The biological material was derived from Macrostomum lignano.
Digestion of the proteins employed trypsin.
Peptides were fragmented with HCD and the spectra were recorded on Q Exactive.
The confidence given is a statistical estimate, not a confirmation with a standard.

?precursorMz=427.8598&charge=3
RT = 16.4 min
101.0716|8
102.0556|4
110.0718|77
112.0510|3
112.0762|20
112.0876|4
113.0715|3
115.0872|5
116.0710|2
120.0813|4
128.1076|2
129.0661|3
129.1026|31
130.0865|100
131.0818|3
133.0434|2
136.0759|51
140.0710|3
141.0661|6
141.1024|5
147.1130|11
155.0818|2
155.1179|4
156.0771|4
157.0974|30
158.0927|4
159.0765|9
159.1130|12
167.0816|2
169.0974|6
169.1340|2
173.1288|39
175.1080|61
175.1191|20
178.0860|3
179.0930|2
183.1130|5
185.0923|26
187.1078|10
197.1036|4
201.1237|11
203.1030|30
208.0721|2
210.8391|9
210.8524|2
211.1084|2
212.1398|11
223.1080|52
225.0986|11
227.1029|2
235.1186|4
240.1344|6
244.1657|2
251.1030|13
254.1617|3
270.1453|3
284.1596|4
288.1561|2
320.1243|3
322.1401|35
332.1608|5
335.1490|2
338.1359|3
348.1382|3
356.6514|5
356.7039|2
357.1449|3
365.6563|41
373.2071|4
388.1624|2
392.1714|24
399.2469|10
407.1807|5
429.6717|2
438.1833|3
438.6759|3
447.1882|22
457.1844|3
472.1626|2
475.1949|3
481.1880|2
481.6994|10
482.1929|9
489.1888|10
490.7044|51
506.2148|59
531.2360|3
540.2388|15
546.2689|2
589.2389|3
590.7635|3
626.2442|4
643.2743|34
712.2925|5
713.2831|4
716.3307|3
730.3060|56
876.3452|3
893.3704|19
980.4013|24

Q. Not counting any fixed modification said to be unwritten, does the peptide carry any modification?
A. Yes - carbamidomethylation on C10.

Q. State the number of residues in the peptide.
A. It has 11 residues.

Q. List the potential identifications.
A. TTVSYSHNGC(cam)R
Confidence: 99%

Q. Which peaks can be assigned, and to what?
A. 175.12 = y1 | 335.15 = y2 | 392.17 = y3 | 506.21 = y4 | 643.27 = y5 | 322.14 = y5++ | 730.31 = y6 | 365.66 = y6++ | 893.37 = y7 | 447.19 = y7++ | 980.40 = y8 | 490.70 = y8++ | 540.24 = y9++ | 590.76 = y10++ | 203.10 = b2 | 158.09 = y1-NH3 | 489.19 = y4-NH3 | 626.24 = y5-NH3 | 712.29 = y6-H2O | 713.28 = y6-NH3 | 356.65 = y6-H2O++ | 357.14 = y6-NH3++ | 876.35 = y7-NH3 | 438.18 = y7-H2O++ | 438.68 = y7-NH3++ | 481.70 = y8-H2O++ | 482.19 = y8-NH3++ | 531.24 = y9-H2O++ | 185.09 = b2-H2O | 284.16 = b3-H2O | 175.11 = a2 | 159.11 = int. VS-CO | 169.10 = int. VS-H2O | 173.13 = int. TV-CO | 183.11 = int. TV-H2O | 187.11 = int. VS | 197.10 = int. SH-CO | 201.12 = int. TV | 223.11 = int. SY-CO | 225.10 = int. SH | 251.10 = int. SY | 270.15 = int. TVS-H2O | 288.16 = int. TVS | 320.12 = int. SYS-H2O | 338.14 = int. SYS | 388.16 = int. YSH | 475.19 = int. SYSH | 110.07 = imm(H) | 112.09 = imm(R-NH3) | 133.04 = imm(C(cam)) | 136.08 = imm(Y)